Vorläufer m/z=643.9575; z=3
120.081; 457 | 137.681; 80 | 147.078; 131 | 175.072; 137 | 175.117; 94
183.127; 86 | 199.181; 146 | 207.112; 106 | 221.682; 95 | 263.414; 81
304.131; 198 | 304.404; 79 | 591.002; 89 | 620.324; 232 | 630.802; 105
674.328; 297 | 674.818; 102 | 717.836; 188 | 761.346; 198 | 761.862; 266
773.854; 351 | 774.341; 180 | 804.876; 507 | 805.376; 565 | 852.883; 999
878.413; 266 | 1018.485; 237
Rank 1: SSFSSSSELSSSHGPGFSR 99%
Formula: C80H120N24O32; Monoisotopic mass: 1928.8500 Da; Share of listed intensity explained: 58%; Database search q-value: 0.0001; Order taken from the database: E8-L9, S10-H13, G14-S18
What each peak is:
120.081; 457 immonium F | 137.681; 80 ? | 147.078; 131 a2 | 175.072; 137 b2 | 175.117; 94 y1
183.127; 86 ? | 199.181; 146 ? | 207.112; 106 ? | 221.682; 95 ? | 263.414; 81 ?
304.131; 198 b3-H2O | 304.404; 79 ? | 591.002; 89 ? | 620.324; 232 y6 | 630.802; 105 y12^2+
674.328; 297 y13^2+ | 674.818; 102 ? | 717.836; 188 y14^2+ | 761.346; 198 y15^2+ | 761.862; 266 ?
773.854; 351 ? | 774.341; 180 ? | 804.876; 507 y16^2+ | 805.376; 565 y16^2+ iso1 | 852.883; 999 ?
878.413; 266 y17^2+ | 1018.485; 237 y10

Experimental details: The sample analysed here came from Homo sapiens. Conditions of this sample: strain: HAP1; material: cells; genotype: ADO knockout, transfected with JUNB-FLAG plasmid; health: chronic myelogenous leukemia derived cell line; treatment: non-targeting control siRNA; dose: 25 nM siRNA; medium: IMDM; extract: JUNB-FLAG immunoprecipitation (Flag-Trap), Arg-C digest. MS/MS on Orbitrap Eclipse, fragmentation by HCD.